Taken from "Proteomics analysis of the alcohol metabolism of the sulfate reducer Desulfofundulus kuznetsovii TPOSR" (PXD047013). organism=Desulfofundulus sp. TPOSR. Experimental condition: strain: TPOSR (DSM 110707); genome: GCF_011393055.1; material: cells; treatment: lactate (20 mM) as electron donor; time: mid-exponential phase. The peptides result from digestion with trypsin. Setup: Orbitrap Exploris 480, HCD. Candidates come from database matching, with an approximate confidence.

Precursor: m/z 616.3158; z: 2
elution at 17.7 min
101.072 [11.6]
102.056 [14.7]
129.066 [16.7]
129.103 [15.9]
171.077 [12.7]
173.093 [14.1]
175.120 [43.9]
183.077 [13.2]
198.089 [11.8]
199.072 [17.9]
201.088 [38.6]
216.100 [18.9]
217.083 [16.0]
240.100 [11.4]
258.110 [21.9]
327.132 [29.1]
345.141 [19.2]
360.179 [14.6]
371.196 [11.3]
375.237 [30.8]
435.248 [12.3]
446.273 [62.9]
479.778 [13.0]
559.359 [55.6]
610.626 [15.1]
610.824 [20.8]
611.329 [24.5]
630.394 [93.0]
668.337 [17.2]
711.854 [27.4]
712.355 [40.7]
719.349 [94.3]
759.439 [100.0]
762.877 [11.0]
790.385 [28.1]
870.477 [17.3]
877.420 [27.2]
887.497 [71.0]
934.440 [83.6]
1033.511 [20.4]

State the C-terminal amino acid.
R (arginine).

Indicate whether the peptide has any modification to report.
No modifications to list.

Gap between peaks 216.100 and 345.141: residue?
The two peaks differ by 129.041; this matches glutamate (E), residue mass 129.043.

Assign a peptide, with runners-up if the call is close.
- AGSEQEALATVR [0.90]

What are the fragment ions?
m/z 101.072: a2
m/z 102.056: Imm-E
m/z 129.066: b2
m/z 173.093: int. AT
m/z 175.120: y1
m/z 198.089: b3-H2O
m/z 199.072: int. SE-H2O
m/z 216.100: b3
m/z 217.083: int. SE
m/z 240.100: int. EQ-H2O
m/z 258.110: int. EQ
m/z 327.132: b4-H2O
m/z 345.141: b4
m/z 375.237: y3
m/z 435.248: y8-H2O^2
m/z 446.273: y4
m/z 559.359: y5
m/z 630.394: y6
m/z 759.439: y7
m/z 870.477: y8-NH3
m/z 887.497: y8
Another precursor seems to contribute: EAVGSAPQFGDR, charge 2, m/z 617.30; its peaks: b2 201.088, y6 719.349, y7 790.385, y8 877.420, y9 934.440, y10 1033.511